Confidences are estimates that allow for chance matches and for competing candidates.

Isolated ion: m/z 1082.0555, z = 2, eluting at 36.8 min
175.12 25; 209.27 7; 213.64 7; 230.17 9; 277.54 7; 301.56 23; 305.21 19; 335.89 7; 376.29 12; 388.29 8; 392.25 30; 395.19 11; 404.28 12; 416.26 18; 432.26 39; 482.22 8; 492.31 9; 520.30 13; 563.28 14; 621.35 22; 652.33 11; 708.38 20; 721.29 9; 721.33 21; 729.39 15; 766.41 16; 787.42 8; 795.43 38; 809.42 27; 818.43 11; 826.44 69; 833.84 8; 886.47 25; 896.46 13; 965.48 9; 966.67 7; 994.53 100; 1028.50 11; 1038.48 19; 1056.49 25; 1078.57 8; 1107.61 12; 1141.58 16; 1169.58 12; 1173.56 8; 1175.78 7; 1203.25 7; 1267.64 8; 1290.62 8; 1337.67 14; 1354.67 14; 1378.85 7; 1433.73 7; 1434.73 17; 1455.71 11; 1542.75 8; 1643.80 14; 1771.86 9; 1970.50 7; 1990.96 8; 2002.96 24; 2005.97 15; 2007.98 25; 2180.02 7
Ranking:
1. [+304.2071]-SQTSTSC[+57.0215]LPAPPAESVAR, near certain, 99%
Modifications: a TMTpro tag on the N-terminus and carbamidomethylation on C7
Elemental formula: C84[13C]7H152N24[15N]2O32S
Calculated monoisotopic mass: 2162.0962 Da
Precursor error: +0.1 ppm
Cleavages seen: 12 of 17
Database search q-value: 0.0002
From protein: Amyloid beta precursor protein binding family B member 1 (Apbb1, P46933)
Residues: 667-684
Order taken from the database: P9-A10, P12-E14, S15-A17
Annotated peaks:
175.12 y1
432.26 y4
729.39 y7
826.44 y8
994.53 y10
1107.61 y11
1267.64 y12
1354.67 y13
1455.71 y14
1542.75 y15
1643.80 y16
1771.86 y17
392.25 b1
520.30 b2
621.35 b3
708.38 b4
896.46 b6
1056.49 b7
1169.58 b8
1337.67 b10
1434.73 b11
809.42 y8-NH3
1038.48 b7-H2O
492.31 a2
1028.50 a7
1141.58 a8
395.19 internal PPAE
482.22 internal PPAES
563.28 internal PAPPAE
305.21 cleaved tag

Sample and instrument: This one is from Rattus norvegicus. Experimental condition: material: whole brain. The proteins were cleaved with trypsin. The spectra come from Orbitrap Fusion, and fragmentation was by HCD.